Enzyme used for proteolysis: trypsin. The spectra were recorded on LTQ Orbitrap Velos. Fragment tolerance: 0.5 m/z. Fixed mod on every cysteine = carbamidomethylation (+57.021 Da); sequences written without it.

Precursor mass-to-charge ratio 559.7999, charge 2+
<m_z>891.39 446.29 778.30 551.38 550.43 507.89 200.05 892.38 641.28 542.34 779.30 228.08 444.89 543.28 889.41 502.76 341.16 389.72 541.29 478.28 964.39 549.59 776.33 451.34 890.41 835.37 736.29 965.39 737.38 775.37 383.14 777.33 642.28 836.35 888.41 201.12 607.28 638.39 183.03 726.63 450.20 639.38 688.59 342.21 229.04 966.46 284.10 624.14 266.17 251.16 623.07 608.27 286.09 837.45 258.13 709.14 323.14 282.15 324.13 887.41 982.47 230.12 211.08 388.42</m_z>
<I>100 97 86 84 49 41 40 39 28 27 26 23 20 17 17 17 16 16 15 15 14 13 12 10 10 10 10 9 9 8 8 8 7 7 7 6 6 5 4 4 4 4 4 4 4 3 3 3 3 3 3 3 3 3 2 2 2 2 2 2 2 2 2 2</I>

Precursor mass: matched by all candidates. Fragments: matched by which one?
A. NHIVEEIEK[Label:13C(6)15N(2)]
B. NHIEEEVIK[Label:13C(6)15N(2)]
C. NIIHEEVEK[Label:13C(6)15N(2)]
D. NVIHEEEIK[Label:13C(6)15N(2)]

The answer is C. The counts of b and y ions that match are 4 for A, 3 for B, 15 for C and 2 for D.

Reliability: 99%
Peak labels:
- 200.05: a2
- 211.08: b2-NH3
- 228.08: b2
- 266.17: y2-H2O
- 284.10: y2
- 323.14: b3-H2O
- 341.16: b3
- 383.14: y3
- 389.72: y6²⁺
- 446.29: y7²⁺
- 450.20: a4
- 478.28: b4
- 502.76: y8²⁺
- 550.43: precursor-H2O²⁺
- 607.28: b5
- 608.27: b5 isotope
- 641.28: y5
- 642.28: y5 isotope
- 736.29: b6
- 778.30: y6
- 779.30: y6 isotope
- 835.37: b7
- 891.39: y7
- 892.38: y7 isotope
- 964.39: b8
- 965.39: b8 isotope